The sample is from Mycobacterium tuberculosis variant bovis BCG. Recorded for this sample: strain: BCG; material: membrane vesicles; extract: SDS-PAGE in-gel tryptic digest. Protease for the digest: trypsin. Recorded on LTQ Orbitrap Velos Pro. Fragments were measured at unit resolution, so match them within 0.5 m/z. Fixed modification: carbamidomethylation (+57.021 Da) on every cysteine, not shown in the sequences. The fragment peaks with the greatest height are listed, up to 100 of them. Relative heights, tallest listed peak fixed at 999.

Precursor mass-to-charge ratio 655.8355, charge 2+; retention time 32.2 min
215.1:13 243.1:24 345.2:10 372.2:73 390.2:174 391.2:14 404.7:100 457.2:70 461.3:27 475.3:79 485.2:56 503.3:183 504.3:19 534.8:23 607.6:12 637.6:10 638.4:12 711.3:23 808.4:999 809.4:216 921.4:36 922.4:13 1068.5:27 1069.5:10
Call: EIFIPGGQM(+15.99)FR
Reliability: 0.90
Modifications: oxidation on M9
Chemical formula: C60H91N15O16S
Monoisotopic mass: 1309.6489 Da
Explained intensity: 94%
From protein: Probable biotin-dependent acyl-coenzyme A carboxylase beta2 subunit (accD2, O86318)
Location: 151-161
Organism: Mycobacterium tuberculosis
Observed mass: 1309.656 Da
What each peak is: 243.1 b2 | 372.2 b3-H2O | 390.2 b3 | 391.2 b3 13C | 404.7 y7²⁺ | 461.3 y8²⁺ | 475.3 a4 | 485.2 b4-H2O | 503.3 b4 | 504.3 b4 13C | 534.8 y9²⁺ | 711.3 y6 | 808.4 y7 | 809.4 y7 13C | 921.4 y8 | 922.4 y8 13C | 1068.5 y9 | 1069.5 y9 13C